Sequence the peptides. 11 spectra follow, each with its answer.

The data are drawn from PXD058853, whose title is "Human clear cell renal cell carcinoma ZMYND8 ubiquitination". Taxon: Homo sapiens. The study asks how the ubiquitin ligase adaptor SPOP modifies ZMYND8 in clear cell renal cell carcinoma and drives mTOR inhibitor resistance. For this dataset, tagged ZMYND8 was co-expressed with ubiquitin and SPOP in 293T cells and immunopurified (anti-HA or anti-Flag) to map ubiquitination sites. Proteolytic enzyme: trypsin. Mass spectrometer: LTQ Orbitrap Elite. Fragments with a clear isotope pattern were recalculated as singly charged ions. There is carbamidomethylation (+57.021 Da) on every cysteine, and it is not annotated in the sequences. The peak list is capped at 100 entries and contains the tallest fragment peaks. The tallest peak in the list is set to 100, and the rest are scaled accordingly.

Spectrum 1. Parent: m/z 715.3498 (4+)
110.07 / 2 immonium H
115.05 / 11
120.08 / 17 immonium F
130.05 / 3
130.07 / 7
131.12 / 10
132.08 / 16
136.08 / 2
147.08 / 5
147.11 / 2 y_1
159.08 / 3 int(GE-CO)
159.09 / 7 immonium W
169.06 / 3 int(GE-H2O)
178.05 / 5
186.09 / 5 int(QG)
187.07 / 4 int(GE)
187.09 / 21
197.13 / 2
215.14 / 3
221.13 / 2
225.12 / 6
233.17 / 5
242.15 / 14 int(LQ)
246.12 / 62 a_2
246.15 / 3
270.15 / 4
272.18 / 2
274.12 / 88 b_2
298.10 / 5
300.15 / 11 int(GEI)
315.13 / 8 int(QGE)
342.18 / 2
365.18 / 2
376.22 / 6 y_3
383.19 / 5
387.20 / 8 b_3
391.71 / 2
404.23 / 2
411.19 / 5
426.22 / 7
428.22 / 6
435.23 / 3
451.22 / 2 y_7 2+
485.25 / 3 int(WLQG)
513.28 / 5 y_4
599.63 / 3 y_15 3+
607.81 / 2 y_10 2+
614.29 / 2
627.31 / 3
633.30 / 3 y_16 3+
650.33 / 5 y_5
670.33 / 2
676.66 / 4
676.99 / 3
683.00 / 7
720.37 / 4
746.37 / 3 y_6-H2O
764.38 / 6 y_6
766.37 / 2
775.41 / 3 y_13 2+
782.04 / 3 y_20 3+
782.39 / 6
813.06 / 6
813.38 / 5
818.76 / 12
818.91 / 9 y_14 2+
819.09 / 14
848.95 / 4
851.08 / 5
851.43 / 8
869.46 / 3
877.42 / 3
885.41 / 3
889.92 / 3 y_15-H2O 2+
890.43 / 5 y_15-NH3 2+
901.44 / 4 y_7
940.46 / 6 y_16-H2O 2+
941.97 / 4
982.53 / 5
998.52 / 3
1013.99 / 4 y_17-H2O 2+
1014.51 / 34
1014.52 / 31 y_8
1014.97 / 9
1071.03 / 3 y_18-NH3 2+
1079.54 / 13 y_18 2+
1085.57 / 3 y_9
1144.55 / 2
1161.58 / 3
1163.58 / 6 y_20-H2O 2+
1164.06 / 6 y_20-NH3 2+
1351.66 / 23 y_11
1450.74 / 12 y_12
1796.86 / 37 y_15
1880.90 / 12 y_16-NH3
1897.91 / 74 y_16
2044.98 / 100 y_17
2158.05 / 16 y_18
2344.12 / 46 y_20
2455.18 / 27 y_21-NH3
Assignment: SWLQGEIFTCSVVHEALHNHHTQK
ID confidence: very strong
Intensity explained: 70%

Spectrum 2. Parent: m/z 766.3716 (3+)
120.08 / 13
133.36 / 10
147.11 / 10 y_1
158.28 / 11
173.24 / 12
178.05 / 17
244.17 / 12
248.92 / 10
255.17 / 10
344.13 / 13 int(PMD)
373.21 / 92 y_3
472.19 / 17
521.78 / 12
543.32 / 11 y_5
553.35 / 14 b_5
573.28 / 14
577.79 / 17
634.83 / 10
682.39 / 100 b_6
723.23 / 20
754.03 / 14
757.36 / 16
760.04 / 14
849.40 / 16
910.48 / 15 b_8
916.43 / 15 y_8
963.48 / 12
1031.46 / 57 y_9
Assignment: RPVTVEPMDQLDDEEGLPEK
ID confidence: strong
Intensity explained: 56%
Protein match: Non-POU domain-containing octamer-binding protein (NONO, Q15233)

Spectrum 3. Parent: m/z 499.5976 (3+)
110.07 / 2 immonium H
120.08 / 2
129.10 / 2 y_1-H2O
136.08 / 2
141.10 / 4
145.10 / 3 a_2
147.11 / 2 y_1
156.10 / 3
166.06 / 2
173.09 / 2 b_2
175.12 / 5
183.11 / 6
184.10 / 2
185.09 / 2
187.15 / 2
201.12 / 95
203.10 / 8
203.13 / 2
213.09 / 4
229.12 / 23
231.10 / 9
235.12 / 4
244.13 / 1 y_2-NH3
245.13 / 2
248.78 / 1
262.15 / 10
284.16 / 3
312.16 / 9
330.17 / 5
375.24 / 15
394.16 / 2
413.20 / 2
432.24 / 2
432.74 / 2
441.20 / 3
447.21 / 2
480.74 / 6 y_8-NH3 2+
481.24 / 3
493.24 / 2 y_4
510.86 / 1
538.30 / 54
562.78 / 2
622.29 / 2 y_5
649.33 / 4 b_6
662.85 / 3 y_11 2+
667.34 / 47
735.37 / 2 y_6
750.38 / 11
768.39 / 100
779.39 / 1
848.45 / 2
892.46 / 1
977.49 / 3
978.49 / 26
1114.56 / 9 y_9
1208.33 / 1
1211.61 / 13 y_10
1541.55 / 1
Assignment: ATLPHEILEMTNK
ID confidence: strong
Intensity explained: 10%
Protein match: Eukaryotic initiation factor 4A-III (EIF4A3, P38919)

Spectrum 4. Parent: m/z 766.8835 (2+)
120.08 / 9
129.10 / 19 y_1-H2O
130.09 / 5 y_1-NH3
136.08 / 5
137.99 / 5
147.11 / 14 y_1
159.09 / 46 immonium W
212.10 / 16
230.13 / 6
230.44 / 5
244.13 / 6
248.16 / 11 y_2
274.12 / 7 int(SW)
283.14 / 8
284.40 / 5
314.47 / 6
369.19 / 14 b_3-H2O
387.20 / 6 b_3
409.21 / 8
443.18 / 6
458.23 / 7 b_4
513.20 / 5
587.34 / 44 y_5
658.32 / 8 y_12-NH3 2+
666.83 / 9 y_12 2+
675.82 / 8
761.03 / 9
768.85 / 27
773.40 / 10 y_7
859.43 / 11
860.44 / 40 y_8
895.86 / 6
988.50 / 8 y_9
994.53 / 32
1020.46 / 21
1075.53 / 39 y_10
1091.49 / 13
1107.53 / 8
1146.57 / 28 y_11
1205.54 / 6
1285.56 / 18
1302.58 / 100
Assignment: ISWASQSGEPLETK
ID confidence: very strong
Intensity explained: 47%

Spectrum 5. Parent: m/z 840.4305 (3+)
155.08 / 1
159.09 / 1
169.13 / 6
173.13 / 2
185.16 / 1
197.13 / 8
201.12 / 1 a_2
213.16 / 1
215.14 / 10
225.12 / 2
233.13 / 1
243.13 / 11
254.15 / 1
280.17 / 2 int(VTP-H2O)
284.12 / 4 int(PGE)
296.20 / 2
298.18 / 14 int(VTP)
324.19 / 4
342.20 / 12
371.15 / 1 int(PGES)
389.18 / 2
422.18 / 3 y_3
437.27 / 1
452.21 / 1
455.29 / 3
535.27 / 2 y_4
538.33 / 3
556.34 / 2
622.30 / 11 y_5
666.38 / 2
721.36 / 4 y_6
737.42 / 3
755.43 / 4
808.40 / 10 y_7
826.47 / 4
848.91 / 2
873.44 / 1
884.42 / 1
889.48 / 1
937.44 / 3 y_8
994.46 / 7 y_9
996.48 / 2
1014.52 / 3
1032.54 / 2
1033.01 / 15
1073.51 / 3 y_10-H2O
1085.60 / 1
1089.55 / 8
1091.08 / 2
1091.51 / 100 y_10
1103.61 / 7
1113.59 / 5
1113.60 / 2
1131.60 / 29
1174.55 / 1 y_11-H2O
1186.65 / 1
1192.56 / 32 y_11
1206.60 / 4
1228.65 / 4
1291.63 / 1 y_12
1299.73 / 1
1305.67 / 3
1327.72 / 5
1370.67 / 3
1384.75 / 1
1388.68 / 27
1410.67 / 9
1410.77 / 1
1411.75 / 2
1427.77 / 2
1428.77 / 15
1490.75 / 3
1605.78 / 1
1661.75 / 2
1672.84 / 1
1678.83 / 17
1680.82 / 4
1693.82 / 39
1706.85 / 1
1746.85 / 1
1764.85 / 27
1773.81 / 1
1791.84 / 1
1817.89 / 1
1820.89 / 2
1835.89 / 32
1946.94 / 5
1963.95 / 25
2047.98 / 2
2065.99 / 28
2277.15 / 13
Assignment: DIVMTQTAPSALVTPGESVSISCR
ID confidence: strong
Intensity explained: 31%

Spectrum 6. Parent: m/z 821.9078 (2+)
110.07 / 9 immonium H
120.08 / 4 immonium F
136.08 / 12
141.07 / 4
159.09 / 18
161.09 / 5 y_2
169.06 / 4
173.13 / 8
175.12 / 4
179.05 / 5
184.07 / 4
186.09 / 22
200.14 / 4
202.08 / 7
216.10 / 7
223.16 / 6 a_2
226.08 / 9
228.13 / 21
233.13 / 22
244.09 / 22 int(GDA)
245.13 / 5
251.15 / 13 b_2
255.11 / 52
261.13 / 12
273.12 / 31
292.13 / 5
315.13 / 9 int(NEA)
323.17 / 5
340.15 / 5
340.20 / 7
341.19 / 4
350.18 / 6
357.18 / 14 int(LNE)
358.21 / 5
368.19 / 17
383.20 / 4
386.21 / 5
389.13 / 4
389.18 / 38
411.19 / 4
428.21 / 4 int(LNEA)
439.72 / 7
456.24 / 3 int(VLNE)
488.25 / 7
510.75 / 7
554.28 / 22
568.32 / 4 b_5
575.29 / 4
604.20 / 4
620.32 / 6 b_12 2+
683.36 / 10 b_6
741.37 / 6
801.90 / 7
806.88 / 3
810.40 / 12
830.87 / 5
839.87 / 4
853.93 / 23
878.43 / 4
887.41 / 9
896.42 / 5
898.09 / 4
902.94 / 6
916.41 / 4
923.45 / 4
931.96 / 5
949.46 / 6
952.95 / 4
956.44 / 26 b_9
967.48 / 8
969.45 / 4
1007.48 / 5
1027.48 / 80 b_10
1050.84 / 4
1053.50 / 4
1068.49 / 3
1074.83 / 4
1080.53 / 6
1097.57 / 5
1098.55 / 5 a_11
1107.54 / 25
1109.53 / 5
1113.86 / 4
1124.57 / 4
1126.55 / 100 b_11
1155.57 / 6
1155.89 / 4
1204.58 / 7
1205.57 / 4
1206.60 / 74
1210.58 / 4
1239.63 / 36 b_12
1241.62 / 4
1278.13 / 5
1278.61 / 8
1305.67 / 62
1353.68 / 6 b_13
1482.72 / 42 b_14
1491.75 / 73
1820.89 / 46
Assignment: HILGFDTGDAVLNEAA
ID confidence: very strong
Intensity explained: 31%
Protein match: RNA transcription, translation and transport factor protein (RTRAF, Q9Y224)

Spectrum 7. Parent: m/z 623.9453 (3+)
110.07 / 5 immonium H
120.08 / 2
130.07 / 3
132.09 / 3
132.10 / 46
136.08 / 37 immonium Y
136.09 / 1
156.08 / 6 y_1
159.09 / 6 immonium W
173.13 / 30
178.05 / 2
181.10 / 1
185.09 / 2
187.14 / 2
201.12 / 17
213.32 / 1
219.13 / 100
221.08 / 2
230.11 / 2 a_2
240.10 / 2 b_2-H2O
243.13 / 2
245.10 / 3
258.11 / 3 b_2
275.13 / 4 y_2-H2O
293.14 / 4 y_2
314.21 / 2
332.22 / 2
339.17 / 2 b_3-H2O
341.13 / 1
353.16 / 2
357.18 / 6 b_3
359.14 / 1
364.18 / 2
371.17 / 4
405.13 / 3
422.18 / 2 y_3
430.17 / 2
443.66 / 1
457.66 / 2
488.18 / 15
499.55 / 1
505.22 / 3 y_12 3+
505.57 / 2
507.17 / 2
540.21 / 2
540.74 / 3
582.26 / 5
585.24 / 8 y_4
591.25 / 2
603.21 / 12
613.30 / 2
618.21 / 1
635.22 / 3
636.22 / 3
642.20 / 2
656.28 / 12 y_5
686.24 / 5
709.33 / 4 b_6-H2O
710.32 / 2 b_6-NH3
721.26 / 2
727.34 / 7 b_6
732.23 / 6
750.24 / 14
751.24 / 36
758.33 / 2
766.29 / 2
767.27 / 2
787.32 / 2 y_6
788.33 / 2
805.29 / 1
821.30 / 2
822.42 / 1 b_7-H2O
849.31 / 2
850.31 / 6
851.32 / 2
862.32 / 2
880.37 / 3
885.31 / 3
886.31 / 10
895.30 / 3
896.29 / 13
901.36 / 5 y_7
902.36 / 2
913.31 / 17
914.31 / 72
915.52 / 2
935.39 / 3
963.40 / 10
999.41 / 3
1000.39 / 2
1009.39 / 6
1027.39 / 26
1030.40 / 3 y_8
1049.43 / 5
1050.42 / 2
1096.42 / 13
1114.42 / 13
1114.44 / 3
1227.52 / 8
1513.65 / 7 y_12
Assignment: QEVPSWLENMAYEHH
ID confidence: very strong
Intensity explained: 18%

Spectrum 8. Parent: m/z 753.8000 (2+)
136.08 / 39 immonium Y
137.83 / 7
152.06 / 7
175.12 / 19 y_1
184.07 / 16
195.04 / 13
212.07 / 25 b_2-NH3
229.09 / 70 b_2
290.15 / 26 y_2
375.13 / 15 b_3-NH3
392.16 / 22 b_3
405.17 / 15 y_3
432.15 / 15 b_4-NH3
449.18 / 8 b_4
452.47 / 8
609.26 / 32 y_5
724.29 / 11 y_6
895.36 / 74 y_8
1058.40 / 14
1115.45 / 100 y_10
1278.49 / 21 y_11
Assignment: NNYGYGNDGFDDR
ID confidence: very strong
Intensity explained: 88%
Protein match: Heterogeneous nuclear ribonucleoprotein H3 (HNRNPH3, P31942)

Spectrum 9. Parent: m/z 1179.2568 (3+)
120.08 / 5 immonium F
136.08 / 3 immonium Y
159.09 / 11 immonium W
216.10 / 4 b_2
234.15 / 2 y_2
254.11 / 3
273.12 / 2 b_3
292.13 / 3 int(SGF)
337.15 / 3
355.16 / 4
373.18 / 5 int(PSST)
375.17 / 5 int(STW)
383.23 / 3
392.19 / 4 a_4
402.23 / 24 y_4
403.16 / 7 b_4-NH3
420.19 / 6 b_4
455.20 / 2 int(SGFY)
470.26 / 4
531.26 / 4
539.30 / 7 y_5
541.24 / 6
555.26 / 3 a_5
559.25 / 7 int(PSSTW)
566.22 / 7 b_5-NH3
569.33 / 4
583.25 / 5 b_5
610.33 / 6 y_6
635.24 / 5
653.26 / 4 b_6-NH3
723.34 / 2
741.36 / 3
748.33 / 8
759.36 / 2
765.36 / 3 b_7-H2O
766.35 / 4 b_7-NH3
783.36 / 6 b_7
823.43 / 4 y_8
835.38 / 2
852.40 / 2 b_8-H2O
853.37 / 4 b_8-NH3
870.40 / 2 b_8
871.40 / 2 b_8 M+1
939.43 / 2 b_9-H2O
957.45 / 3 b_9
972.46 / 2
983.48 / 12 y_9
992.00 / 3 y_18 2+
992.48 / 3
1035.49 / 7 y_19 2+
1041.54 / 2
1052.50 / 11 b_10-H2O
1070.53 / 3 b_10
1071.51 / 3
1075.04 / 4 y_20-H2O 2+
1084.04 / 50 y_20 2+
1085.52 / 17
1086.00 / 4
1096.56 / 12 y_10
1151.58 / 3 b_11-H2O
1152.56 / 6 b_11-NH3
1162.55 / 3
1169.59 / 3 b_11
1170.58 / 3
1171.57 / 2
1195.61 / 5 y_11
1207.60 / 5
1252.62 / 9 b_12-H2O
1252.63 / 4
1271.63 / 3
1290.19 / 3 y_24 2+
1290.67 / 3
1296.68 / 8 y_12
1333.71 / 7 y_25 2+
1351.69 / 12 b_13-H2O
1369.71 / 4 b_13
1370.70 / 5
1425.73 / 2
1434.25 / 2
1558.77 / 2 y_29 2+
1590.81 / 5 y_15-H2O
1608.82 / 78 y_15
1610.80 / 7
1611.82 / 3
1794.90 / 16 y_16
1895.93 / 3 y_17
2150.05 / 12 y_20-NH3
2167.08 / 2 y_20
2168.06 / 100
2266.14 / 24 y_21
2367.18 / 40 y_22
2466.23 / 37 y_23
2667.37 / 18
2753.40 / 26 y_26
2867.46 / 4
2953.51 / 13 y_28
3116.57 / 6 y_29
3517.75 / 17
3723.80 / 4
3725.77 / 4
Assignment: QSGFYSLSSLVTVPSSTWPSQTVICNVAHPASK
ID confidence: very strong
Intensity explained: 68%

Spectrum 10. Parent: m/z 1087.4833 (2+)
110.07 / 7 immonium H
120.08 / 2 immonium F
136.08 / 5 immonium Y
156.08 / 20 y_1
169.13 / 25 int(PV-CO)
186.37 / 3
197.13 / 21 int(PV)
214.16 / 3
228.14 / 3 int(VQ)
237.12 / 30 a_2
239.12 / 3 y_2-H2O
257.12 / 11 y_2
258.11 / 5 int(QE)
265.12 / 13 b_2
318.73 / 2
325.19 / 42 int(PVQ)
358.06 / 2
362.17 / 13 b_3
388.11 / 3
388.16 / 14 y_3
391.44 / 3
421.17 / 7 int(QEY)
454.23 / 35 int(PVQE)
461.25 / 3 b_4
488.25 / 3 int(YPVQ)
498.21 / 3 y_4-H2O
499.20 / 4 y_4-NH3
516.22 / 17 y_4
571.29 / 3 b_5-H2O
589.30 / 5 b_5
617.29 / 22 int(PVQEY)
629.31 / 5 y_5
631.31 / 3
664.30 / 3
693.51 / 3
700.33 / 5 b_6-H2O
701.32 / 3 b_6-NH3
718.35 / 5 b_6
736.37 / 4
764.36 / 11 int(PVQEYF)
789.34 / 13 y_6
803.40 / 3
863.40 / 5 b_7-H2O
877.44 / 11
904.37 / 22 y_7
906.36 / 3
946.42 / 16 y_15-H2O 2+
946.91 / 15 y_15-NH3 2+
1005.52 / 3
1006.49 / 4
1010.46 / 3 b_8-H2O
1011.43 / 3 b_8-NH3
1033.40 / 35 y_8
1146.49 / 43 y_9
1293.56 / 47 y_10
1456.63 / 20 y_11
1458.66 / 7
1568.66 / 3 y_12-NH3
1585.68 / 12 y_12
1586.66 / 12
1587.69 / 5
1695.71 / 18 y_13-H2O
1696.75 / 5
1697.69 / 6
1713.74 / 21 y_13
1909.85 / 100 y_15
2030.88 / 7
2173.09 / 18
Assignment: TYPVQEYFLEDCIQMTH
ID confidence: very strong
Intensity explained: 87%
Protein match: ATP-dependent RNA helicase A (DHX9, Q08211)

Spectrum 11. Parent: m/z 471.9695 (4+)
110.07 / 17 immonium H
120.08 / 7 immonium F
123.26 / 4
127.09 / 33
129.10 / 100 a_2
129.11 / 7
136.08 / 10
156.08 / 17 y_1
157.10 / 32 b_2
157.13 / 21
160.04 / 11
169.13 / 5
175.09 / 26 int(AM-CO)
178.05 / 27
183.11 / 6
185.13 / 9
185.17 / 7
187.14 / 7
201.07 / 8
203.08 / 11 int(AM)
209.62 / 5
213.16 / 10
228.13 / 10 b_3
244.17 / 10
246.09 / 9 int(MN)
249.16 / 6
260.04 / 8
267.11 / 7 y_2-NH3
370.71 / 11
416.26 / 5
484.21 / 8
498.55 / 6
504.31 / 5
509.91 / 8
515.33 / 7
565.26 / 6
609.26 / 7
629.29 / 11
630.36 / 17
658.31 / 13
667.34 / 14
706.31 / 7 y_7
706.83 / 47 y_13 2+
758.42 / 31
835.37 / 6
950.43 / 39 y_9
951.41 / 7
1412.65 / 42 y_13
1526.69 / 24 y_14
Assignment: GVAMNPVEHPFGGGNHQH
ID confidence: strong
Intensity explained: 53%
Protein match: Large ribosomal subunit protein uL2 (RPL8, P62917)